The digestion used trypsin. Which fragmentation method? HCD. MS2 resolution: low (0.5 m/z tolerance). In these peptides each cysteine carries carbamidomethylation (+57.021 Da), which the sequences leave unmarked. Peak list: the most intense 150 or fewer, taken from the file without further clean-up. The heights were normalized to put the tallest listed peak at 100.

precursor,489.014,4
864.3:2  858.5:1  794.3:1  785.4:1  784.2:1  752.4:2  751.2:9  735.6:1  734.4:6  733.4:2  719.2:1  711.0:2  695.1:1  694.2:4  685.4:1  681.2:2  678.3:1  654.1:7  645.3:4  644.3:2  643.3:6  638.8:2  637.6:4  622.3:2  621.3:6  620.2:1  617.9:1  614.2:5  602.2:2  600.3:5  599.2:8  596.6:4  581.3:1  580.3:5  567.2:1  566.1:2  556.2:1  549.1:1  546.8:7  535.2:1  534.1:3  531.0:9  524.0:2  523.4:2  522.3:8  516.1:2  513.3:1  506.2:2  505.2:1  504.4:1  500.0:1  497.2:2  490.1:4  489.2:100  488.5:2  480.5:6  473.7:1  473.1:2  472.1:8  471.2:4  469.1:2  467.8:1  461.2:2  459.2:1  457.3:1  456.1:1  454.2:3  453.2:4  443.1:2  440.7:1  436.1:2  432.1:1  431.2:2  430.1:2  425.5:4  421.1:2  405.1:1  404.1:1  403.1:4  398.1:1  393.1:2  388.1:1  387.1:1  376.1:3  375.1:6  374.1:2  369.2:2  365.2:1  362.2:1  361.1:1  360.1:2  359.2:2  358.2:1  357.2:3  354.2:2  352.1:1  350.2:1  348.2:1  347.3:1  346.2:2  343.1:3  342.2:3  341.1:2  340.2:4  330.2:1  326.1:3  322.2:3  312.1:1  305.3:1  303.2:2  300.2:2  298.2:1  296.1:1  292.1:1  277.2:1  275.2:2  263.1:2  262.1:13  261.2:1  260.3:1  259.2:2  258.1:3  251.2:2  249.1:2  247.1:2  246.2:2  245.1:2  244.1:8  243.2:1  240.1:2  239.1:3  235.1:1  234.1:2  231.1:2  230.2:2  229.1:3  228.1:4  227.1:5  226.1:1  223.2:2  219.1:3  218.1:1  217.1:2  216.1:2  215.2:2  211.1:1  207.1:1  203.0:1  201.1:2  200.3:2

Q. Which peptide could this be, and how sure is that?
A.
#1 EGAYLIDMTTSKPSLAKK (prob. 99%)

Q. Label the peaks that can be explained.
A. 258.1 = b3, 275.2 = y2, 346.2 = y3, 421.1 = b4, 459.2 = y4, 480.5 = y9++, 531.0 = y10++, 643.3 = y6, 644.3 = y6 isotope, 654.1 = y12++, 858.5 = y8

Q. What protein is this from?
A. Uncharacterized oxidoreductase YkwC (ykwC, O34948), residues 88 to 105.

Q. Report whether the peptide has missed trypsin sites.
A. 1 skipped, after K17.

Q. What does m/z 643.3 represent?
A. The peak at m/z 643.3 is y6: the last 6 residues (PSLAKK), charge 1+.

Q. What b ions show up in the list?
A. b3 and b4.